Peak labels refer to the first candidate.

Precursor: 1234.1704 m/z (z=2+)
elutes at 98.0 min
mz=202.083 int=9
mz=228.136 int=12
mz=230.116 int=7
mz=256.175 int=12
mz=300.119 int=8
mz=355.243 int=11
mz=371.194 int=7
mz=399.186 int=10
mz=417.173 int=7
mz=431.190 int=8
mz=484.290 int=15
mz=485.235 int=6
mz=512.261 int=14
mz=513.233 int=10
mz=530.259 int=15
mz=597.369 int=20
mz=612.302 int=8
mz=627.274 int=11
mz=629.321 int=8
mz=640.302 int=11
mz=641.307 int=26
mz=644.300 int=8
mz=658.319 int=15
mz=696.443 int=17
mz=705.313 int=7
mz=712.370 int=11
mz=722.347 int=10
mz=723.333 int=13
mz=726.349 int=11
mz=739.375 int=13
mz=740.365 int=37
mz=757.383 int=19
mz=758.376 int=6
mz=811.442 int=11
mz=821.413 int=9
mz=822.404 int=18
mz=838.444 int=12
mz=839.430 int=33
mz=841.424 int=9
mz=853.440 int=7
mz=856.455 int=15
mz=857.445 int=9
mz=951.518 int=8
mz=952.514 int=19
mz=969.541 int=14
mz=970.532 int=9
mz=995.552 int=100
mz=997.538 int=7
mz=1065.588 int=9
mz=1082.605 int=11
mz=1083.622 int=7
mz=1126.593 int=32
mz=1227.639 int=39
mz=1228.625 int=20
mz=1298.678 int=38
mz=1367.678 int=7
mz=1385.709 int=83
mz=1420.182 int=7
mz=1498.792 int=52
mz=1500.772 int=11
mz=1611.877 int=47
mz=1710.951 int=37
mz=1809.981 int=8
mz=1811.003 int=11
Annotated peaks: 202.08: int NS; 228.14: b2+; 230.12: int TQ; 256.18: y2+; 300.12: int PSD; 355.24: y3+; 399.19: int PSDV; 417.17: int NSNT; 431.19: int SNTQ; 484.29: y4+; 513.23: b5-NH3+; 530.26: b5+; 597.37: y5+; 640.30: b6-H2O+; 658.32: b6+; 696.44: y6+; 739.38: b7-H2O+; 740.37: b7-NH3+; 757.38: b7+; 838.44: b8-H2O+; 839.43: b8-NH3+; 856.46: b8+; 951.52: b9-H2O+; 952.51: b9-NH3+; 969.54: b9+; 995.55: y9+; 1065.59: b10-NH3+; 1126.59: y10+; 1227.64: y11+; 1298.68: y12+; 1385.71: y13+; 1498.79: y14+; 1611.88: y15+; 1710.95: y16+
Potential peptides:
* LNSNTQVVLLSATMPSDVLEVTK(+8)	99%
Formula: C100[13C]6H183N25[15N]2O37S | Share of listed intensity explained: 72% | Neutral mass: 2466.326 Da | Residues whose order the peaks leave open: L1-N2, S3-T5, P15-D17, T22-K23

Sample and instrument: Taxon: Homo sapiens. Sample details: strain: SNU-1; material: cells; health: stomach cancer; fraction: fraction 7. Digestion was done with trypsin. Instrument and fragmentation method: Q Exactive, HCD.